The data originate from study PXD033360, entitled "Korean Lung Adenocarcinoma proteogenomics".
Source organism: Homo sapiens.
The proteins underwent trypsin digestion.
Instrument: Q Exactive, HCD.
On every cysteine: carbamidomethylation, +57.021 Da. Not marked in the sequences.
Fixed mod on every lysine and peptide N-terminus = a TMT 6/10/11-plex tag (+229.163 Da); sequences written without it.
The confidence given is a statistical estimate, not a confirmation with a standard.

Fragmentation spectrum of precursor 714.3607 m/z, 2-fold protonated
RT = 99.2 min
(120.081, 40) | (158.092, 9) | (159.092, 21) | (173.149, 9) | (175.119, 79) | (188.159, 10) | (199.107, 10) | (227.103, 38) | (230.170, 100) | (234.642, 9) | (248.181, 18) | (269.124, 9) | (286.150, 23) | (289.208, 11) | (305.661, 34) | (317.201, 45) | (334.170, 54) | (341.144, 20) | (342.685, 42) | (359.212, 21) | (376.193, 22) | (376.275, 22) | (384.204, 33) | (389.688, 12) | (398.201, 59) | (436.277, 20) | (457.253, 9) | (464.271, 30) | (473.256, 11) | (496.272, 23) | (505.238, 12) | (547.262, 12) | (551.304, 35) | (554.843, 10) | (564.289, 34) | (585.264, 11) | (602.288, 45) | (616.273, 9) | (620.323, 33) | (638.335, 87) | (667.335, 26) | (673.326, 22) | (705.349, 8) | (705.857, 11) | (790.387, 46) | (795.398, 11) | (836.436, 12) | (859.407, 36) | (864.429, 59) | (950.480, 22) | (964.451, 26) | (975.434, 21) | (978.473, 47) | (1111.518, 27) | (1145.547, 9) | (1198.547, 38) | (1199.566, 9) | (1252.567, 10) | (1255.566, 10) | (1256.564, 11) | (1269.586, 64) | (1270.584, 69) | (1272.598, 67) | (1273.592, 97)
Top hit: SFSSPENFQR
P(correct): 99%
Theoretical neutral mass: 1426.7044 Da | Mass error: +1.7 ppm | Intensity explained: 47% | Cleavages seen: 7 of 9 | Protein: RNA-binding protein 7 (RBM7, Q9Y580) | Observed mass: 1426.707 Da
Fragment ions: 120.081 -> F immonium, 158.092 -> y1-NH3, 175.119 -> y1, 230.170 -> tag ion, 286.150 -> y2-NH3, 289.208 -> a1, 317.201 -> b1, 341.144 -> int(PEN), 436.277 -> a2, 464.271 -> b2, 547.262 -> y4-NH3, 551.304 -> b3, 564.289 -> y4, 616.273 -> int(PENFQ), 620.323 -> b4-H2O, 638.335 -> b4, 705.349 -> precursor-H2O 2+, 705.857 -> precursor-H2O 2+ iso1, 790.387 -> y6, 836.436 -> a6, 859.407 -> y7-H2O, 864.429 -> b6, 950.480 -> a7, 964.451 -> y8, 978.473 -> b7, 1111.518 -> y9